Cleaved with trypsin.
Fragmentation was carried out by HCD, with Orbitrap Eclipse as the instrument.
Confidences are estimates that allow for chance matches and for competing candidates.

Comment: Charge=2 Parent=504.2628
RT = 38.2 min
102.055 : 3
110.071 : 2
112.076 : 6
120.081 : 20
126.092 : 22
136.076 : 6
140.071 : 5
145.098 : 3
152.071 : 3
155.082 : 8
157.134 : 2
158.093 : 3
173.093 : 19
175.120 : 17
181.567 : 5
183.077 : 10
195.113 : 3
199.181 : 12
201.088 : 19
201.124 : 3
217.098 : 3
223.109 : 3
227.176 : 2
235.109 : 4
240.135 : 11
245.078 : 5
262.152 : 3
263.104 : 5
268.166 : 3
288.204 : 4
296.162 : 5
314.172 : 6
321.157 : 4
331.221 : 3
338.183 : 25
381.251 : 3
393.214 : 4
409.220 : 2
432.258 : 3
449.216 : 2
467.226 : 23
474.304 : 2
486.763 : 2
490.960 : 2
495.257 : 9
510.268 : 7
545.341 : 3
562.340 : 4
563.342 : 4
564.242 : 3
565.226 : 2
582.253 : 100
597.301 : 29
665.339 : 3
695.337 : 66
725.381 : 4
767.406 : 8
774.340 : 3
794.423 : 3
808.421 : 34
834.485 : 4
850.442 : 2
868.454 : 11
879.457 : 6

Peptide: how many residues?
Number of residues: 8.

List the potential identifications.
(ac)-PTK(ac)STFSR, 99%

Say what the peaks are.
y1 at 175.120; y2 at 262.152; y3 at 409.220; y4 at 510.268; y5 at 597.301; y6 at 767.406; y7 at 868.454; b1 at 140.071; y1-NH3 at 158.093; y7-H2O at 850.442; b2-H2O at 223.109; b3-H2O at 393.214; a1 at 112.076; precursor-H2O 2+ at 495.257; imm(F) at 120.081; imm(K(ac)-NH3) at 126.092
Probable second peptide in the scan: EALIDEYR (2+, m/z 504.76): b2 at 201.088; b3 at 314.172; y2 at 338.183; y3 at 467.226; y4 at 582.253; y5 at 695.337; y6 at 808.421; y7 at 879.457